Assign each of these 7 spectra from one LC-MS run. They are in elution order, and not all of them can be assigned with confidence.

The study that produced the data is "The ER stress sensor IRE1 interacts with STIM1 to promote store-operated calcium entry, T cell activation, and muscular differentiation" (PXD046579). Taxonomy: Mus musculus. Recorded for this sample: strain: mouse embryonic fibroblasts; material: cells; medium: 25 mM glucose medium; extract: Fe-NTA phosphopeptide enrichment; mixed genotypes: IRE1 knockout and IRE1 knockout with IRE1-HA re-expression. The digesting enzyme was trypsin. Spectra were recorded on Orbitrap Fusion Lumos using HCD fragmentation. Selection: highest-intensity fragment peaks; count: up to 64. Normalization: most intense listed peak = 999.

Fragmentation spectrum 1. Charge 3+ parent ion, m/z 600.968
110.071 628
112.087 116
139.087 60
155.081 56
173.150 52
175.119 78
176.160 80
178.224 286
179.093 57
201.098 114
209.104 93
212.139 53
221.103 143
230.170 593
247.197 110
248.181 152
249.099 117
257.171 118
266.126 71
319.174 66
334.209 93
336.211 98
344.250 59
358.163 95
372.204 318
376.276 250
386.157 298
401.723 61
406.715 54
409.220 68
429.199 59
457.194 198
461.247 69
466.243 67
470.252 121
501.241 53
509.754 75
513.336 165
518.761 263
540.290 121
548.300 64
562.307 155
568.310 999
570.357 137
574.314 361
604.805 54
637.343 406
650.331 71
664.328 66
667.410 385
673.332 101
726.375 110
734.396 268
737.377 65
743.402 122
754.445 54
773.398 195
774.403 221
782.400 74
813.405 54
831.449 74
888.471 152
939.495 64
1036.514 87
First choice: [TMT6plex]-GQRGDS[Phospho]HSPGHK[TMT6plex] [good, 90%]; or [TMT6plex]-GQRGDSHS[Phospho]PGHK[TMT6plex] [speculative, 5%]
Ions assigned (first sequence):
110.07	imm. H
112.09	imm. R-NH3
230.17	intact tag
257.17	y2 2+
334.21	y4 2+
372.20	b5 2+
376.28	y1
406.72	b6-H3PO4 2+
513.34	y2
518.76	b8-H3PO4 2+
568.31	precursor-H3PO4 3+
570.36	y3
664.33	b11-H3PO4 2+
667.41	y4
726.38	b5-NH3
743.40	b5
754.45	y5
1036.51	b8-H3PO4

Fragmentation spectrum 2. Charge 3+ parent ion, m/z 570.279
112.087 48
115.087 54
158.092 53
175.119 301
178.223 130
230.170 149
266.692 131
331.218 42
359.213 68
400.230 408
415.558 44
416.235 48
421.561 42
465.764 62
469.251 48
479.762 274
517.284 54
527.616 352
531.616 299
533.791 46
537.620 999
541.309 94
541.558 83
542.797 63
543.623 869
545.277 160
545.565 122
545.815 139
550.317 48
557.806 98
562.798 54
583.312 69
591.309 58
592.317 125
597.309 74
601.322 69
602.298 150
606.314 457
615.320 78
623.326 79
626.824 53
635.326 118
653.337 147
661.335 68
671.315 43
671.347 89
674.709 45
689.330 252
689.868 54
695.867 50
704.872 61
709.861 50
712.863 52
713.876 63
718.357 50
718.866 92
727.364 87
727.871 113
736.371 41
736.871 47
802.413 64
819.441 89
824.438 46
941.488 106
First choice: [TMT6plex]-EGEGSLRPSS[Phospho]PQR [good, 95%]; or [TMT6plex]-EGEGSLRPS[Phospho]SPQR [speculative, 5%]
Ions assigned (first sequence):
112.09	imm. R-NH3
158.09	y1-NH3
175.12	y1
230.17	intact tag
331.22	a1
359.21	b1
400.23	y3
416.24	b2
469.25	y4-H3PO4
479.76	b7 2+
517.28	a3
533.79	y10-H3PO4 2+
537.62	precursor-H3PO4 3+
545.28	b3
562.80	b9-H2O 2+
602.30	b4
606.31	b10-H3PO4 2+
626.82	y12-H3PO4 2+
653.34	y6-H3PO4
661.34	a5
671.32	b5-H2O
689.33	b5
718.87	b12-H3PO4 2+
802.41	b6
941.49	b7-NH3

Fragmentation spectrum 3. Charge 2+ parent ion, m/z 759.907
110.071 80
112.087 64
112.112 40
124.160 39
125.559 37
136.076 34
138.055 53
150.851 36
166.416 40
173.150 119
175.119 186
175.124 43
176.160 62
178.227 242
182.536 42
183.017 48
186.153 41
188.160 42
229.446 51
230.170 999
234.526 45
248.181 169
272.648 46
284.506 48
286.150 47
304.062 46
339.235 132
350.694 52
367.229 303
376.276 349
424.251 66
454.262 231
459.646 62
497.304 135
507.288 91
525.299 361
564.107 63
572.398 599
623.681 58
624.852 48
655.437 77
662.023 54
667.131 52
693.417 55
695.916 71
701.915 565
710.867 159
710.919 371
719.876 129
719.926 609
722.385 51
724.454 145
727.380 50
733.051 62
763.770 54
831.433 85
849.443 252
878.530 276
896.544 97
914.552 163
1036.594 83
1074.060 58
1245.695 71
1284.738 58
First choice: [TMT6plex]-HSAPGST[Phospho]PVK[TMT6plex] [good, 90%]; or [TMT6plex]-HSAPGS[Phospho]TPVK[TMT6plex] [speculative, 5%]
Ions assigned (first sequence):
110.07	imm. H
230.17	intact tag
339.24	a1
367.23	b1
376.28	y1
454.26	b2
497.30	a3
507.29	b3-H2O
525.30	b3
572.40	y3
655.44	y4-H3PO4
710.92	precursor-H3PO4 2+
849.44	b7-H3PO4
896.54	y7-H3PO4

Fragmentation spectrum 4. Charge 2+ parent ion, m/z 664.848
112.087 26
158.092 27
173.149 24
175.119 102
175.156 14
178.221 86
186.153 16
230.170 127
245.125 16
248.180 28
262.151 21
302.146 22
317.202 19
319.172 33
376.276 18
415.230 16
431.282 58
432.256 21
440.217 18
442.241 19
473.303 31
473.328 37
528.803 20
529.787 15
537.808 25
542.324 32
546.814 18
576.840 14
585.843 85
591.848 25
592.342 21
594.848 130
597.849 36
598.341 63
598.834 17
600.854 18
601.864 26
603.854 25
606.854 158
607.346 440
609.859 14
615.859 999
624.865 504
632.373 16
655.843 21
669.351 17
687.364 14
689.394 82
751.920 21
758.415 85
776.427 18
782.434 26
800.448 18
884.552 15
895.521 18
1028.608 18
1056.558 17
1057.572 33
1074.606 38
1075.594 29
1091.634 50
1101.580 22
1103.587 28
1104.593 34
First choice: [TMT6plex]-SRS[Phospho]GSIIGSR [firm, 98%]
Ions assigned:
112.09	imm. R-NH3
158.09	y1-NH3
175.12	y1
230.17	intact tag
245.13	y2-NH3
262.15	y2
302.15	y3-NH3
317.20	b1
319.17	y3
415.23	y4-NH3
432.26	y4
440.22	b6-H2O 2+
473.30	b2
528.80	b9-H3PO4 2+
542.32	b3-H3PO4
615.86	precursor-H3PO4 2+
632.37	y6
655.84	precursor-H2O 2+
689.39	y7
758.42	y8-H3PO4

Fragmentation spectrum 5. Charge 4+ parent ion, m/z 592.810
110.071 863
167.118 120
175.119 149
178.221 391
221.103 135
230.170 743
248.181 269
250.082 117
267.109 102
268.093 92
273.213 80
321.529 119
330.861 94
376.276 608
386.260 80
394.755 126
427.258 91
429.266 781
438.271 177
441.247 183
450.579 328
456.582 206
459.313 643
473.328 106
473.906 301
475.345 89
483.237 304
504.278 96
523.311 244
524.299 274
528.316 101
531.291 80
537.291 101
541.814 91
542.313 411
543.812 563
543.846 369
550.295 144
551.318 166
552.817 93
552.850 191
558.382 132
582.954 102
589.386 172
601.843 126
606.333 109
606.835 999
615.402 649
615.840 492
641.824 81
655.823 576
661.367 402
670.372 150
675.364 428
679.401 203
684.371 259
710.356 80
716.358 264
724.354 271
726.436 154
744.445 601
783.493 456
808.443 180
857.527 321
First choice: [TMT6plex]-NSK[TMT6plex]S[Phospho]PEEHLEGVM[Oxidation]K[TMT6plex] [good, 95%]
Ions assigned:
110.07	imm. H
230.17	intact tag
376.28	y1
394.76	b3 2+
429.27	b4-H3PO4 2+
459.31	y2-CH4SO
483.24	b8 3+
523.31	y2
542.31	b6-H3PO4 2+
558.38	y3-CH4SO
582.95	b11 3+
606.84	b7-H3PO4 2+
615.40	y4-CH4SO
655.82	b7 2+
675.36	b8-H3PO4 2+
679.40	y4
724.35	b8 2+
744.45	y5-CH4SO
808.44	y5
857.53	b4-H3PO4

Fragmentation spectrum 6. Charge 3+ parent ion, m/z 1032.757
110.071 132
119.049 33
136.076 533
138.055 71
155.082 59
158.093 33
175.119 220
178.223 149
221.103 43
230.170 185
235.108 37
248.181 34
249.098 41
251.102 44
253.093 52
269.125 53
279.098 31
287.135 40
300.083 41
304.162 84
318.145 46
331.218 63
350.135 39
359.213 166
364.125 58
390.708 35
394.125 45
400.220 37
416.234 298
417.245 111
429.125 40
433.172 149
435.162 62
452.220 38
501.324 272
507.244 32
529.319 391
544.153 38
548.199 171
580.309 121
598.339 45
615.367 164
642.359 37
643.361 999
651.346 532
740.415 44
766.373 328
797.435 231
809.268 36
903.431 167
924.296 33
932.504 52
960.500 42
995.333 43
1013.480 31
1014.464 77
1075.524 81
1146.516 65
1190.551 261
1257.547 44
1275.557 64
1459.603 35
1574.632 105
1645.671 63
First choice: [TMT6plex]-EGINPGYDDYADS[Phospho]DEDQHDAYLER [firm, 99%]
Ions assigned:
110.07	imm. H
136.08	imm. Y
155.08	int PG
158.09	y1-NH3
175.12	y1
230.17	intact tag
235.11	int YA
251.10	int YD-CO
253.09	int HD
269.13	int NPG
279.10	int YD
287.14	y2-NH3
304.16	y2
318.15	int PGY
331.22	a1
350.14	int DYA
359.21	b1
394.13	int YDD
400.22	y3-NH3
416.23	b2
417.25	y3
433.17	int PGYD
452.22	y7 2+
501.32	a3
507.24	y8-H2O 2+
529.32	b3
548.20	int PGYDD
580.31	y4
615.37	a4
643.36	b4
651.35	y5
740.42	b5
766.37	y6
797.44	b6
903.43	y7
932.50	a7
960.50	b7
1013.48	y8-H2O
1014.46	y8-NH3
1075.52	b8
1146.52	y9
1190.55	b9
1257.55	y10-H2O
1275.56	y10
1459.60	y12-H3PO4
1574.63	y13-H3PO4
1645.67	y14-H3PO4

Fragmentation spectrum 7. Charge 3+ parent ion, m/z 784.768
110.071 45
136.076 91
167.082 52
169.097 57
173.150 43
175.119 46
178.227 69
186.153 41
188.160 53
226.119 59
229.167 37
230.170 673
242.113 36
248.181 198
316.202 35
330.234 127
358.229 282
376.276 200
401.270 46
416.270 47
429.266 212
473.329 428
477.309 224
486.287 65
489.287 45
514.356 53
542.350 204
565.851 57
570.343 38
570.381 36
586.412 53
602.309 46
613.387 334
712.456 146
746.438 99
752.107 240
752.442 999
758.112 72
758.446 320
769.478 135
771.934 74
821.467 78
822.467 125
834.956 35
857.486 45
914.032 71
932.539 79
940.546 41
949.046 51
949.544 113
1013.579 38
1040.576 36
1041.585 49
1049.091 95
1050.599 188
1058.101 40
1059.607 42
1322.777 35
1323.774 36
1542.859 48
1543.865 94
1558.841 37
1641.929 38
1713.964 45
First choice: [TMT6plex]-QALAVGYQTAS[Phospho]PNRIPK[TMT6plex] [fair, 80%]; or [TMT6plex]-QALAVGYQT[Phospho]ASPNRIPK[TMT6plex] [speculative, 20%]
Ions assigned (first sequence):
136.08	imm. Y
230.17	intact tag
330.23	a1
358.23	b1
376.28	y1
401.27	a2
429.27	b2
473.33	y2
477.31	y6 2+
514.36	a3
542.35	b3
586.41	y3
613.39	b4
712.46	b5
752.11	precursor-H3PO4 3+
769.48	b6
771.93	y12-H3PO4 2+
821.47	y13-H3PO4 2+
834.96	b14-H3PO4 2+
932.54	b7
949.05	y16-H3PO4 2+
949.54	y16-H3PO4 2+ 13C
1322.78	y10-H3PO4
1323.77	y10-H3PO4 13C
1542.86	y12-H3PO4
1641.93	y13-H3PO4